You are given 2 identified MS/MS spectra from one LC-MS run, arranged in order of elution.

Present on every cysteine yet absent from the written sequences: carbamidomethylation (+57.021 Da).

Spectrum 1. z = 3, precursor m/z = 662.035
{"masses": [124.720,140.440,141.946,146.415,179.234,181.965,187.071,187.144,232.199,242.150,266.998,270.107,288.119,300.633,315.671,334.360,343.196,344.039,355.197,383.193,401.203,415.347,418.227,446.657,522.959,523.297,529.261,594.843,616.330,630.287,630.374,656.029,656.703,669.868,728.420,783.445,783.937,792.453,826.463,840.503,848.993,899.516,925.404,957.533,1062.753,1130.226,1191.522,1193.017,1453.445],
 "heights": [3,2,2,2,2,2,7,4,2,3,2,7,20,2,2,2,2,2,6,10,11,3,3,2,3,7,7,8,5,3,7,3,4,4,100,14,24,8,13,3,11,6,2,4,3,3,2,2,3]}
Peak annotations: y6 at 616.330, y8 +PL at 826.463, y11^2 +PHK at 594.843, y14^2 +PGL at 728.420, y15^2 +Q at 792.453, y16^2 +L at 848.993, y17^2 +T at 899.516, b2 +AD at 187.071, b3 +T at 288.119, b4 +L at 401.203, b5 +Q at 529.261, y15-H2O^2 at 783.445, y15-NH3^2 at 783.937, b3-H2O at 270.107, b4-H2O at 383.193, precursor-H2O^3 at 656.029, internal LQ at 242.150, internal TLQ at 343.196, internal PGLPHK at 630.374
Plausible peptides: {"ADTLQPGLPHKPLPSDLGK": "90%"}
Calculated mass: 1983.0789 Da
Matched intensity: 75%
Measured neutral mass: 1983.083 Da

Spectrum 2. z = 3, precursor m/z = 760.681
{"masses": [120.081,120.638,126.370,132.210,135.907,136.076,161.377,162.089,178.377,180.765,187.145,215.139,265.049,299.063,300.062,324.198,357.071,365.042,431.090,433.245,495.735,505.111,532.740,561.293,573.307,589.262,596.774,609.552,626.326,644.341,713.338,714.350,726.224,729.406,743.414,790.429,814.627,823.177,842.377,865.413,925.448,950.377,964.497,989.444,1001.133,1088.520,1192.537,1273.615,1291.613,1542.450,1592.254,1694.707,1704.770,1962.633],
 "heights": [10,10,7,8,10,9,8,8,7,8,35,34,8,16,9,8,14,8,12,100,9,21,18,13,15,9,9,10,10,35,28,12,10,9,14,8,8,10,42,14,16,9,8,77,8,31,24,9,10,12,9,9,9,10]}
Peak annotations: y6 at 713.338, y7 +E at 842.377, y8 +F at 989.444, y9 +V at 1088.520, y11 +GQ at 1273.615, b2 +TL at 215.139, b12 at 1192.537, b13 +V at 1291.613, y8-CH4SO at 925.448, b6-H2O at 589.262, a2 at 187.145, imm F at 120.081, imm Y at 136.076
Plausible peptides: {"TLYGDGASNQGQVFESFNM(ox)AK": "90%"}
Calculated mass: 2279.0165 Da
Matched intensity: 38%
Measured neutral mass: 2279.021 Da

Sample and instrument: In terms of species, the sample is from Saccharomyces cerevisiae. Mitoplast proteins acetone-precipitated, reduced, alkylated, trypsin-digested, oxidised with H2O2, C18 SPE; 5% kept for protein background, 95% enriched with anti-succinyllysine antibody resin; LC-MS/MS on LTQ Orbitrap Elite. Recorded for this sample: material: mitochondria (mitoplasts); genotype: wild type; extract: anti-succinyllysine enrichment. Proteolytic enzyme: trypsin. Measured on LTQ Orbitrap Elite (HCD).